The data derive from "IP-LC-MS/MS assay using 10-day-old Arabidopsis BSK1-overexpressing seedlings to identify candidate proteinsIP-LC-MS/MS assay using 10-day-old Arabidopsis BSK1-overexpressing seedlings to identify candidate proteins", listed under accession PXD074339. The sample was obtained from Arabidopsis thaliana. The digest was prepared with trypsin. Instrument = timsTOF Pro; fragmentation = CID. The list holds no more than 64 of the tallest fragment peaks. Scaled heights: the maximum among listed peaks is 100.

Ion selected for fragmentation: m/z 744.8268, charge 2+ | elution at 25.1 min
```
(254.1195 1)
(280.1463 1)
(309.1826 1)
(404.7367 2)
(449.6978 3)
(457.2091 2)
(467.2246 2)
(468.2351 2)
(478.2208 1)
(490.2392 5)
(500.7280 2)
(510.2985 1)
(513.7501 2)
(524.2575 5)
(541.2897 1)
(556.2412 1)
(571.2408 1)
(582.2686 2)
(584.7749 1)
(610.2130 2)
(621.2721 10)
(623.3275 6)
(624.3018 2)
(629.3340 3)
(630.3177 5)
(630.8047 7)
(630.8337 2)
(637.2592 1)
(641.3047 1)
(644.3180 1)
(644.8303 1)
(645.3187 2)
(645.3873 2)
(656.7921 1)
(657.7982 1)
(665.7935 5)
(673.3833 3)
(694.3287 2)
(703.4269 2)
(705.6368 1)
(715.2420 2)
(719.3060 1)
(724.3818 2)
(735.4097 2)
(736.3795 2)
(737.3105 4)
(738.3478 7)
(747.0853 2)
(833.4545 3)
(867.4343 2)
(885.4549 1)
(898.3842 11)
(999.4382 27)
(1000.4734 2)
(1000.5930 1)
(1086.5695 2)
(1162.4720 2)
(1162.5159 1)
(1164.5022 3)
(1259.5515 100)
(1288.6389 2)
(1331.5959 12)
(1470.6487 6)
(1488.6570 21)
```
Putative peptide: TGAPYTC[+57.0215]DVGYER [99%]
Molecular formula: C63H93N17O23S | Calculated monoisotopic mass: 1487.6351 Da | Cleavages seen: 9 of 12 | Precursor neutral mass: 1487.639 Da | Order taken from the database: T1-G2, Y11-R13
Assignments: y10 (1259.5515) | y8 (999.4382) | p (1488.6570) | y7 (898.3842) | y10-H2O++ (621.2721) | y6 (738.3478) | y5 (623.3275) | y4 (524.2575) | b5 (490.2392) | y11++ (665.7935) | y7++ (449.6978) | y3 (467.2246) | y9 (1162.4720) | y11-H2O++ (656.7921)